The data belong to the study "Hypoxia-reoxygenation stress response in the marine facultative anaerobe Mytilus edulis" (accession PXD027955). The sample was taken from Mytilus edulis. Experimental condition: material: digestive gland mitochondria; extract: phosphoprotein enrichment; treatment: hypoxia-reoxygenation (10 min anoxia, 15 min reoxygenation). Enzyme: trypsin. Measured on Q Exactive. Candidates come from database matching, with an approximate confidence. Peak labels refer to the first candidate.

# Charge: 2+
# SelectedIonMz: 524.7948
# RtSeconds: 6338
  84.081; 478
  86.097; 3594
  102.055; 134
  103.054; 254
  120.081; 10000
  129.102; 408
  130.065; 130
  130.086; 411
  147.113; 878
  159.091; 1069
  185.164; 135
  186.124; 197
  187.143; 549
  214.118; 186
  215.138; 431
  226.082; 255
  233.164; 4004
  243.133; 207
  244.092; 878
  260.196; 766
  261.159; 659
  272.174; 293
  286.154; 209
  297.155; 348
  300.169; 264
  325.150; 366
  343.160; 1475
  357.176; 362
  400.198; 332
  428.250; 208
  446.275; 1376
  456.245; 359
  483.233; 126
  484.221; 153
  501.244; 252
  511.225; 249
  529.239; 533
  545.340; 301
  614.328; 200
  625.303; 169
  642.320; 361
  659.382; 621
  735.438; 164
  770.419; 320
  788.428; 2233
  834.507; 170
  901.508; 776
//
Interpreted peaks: immonium K-NH3 = 84.081, immonium L/I = 86.097, immonium E = 102.055, immonium F = 120.081, y(1)-H2O = 129.102, y(1)-NH3 = 130.086, y(1) = 147.113, immonium W = 159.091, int NV-CO = 186.124, int NV = 214.118, int LE-CO = 215.138, int EN-H2O = 226.082, a(2) = 233.164, int LE = 243.133, int EN = 244.092, y(2) = 260.196, b(2) = 261.159, int WL-CO = 272.174, int VW = 286.154, int WL = 300.169, int ENV-H2O = 325.150, int ENV = 343.160, int LEN = 357.176, int NVW = 400.198, y(3) = 446.275, int LENV = 456.245, int ENVW = 529.239, y(4) = 545.340, y(5) = 659.382, y(6)-H2O = 770.419, y(6) = 788.428, y(7) = 901.508
Hits:
1) FLENVWLK 99%
Elemental formula: C52H77N11O12; Calculated monoisotopic mass: 1047.5753 Da; Share of listed intensity explained: 91%; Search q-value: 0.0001; Source protein: GST (MEDL_23377, A0A8S3RSB2); Residues the ladder does not order: none